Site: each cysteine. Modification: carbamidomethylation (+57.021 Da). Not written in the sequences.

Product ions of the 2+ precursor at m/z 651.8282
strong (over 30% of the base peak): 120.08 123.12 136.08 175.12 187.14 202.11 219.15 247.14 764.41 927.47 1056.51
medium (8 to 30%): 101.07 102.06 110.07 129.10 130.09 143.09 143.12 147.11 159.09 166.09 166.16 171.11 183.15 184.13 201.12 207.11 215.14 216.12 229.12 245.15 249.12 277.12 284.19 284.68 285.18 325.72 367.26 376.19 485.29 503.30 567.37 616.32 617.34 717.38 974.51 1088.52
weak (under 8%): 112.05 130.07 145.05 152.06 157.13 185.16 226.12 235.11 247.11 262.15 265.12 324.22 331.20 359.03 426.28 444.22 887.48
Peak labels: 175.12 = y1 +R, 262.15 = y2 +S, 503.30 = y5 +GAI, 617.34 = y6 +N, 764.41 = y7 +F, 927.47 = y8 +Y, 1056.51 = y9 +E, 247.14 = b2 +VF, 376.19 = b3 +E, 485.29 = y5-18, 219.15 = a2, 201.12 = internal-IS, 249.12 = internal-FE-28, 277.12 = internal-FE, 102.06 = imm E, 120.08 = imm F, 136.08 = imm Y
Best match: VFEYFNGAISR 99%
Mods: none
Precursor error: +1.1 ppm
Bonds covered: 7 of 10
Protein match: Uncharacterized protein (Esi_0013_0059, D8LE75)
Residues: 57-67
Protein's organism: Ectocarpus siliculosus

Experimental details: The sample material stems from Ectocarpus siliculosus. Sample conditions: strain: Ec32; material: histones from isolated nuclei; extract: acid-extracted histones, SDS-PAGE gel band, protease digest. The proteins had been digested by trypsin. Instrument: Q Exactive HF-X, HCD.